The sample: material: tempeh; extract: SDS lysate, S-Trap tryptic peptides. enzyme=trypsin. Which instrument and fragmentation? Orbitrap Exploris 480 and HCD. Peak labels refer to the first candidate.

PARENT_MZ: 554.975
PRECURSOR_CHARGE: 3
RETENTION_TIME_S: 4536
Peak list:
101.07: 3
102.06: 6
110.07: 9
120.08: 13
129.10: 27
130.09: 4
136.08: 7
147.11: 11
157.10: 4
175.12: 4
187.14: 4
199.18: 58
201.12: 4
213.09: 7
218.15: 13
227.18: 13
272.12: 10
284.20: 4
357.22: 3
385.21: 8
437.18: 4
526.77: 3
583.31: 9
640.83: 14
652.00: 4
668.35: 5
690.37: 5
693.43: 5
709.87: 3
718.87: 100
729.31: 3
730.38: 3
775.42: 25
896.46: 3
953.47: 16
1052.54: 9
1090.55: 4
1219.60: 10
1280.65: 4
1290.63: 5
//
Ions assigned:
102.06,Imm-E
120.08,Imm-F
129.10,y1-H2O+
130.09,y1-NH3+
147.11,y1+
157.10,int(GV)
199.18,a2+
201.12,y2-NH3+
218.15,y2+
227.18,b2+
272.12,int(GVD)
284.20,b3+
385.21,int(IGVD)
526.77,y9++
583.31,y10++
640.83,y11++
690.37,y12++
709.87,y13-H2O++
718.87,y13++
775.42,y14++
953.47,y8+
1052.54,y9+
1280.65,y11+
Peptide call: IIGVDLVSSRFEEAK
Match probability: 99%
Mods: none
Formula: C74H123N19O24
Cleavages seen: 9 of 14
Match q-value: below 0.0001
Neutral mass: 1661.903 Da
Order not fixed by the main ion series: S8-E13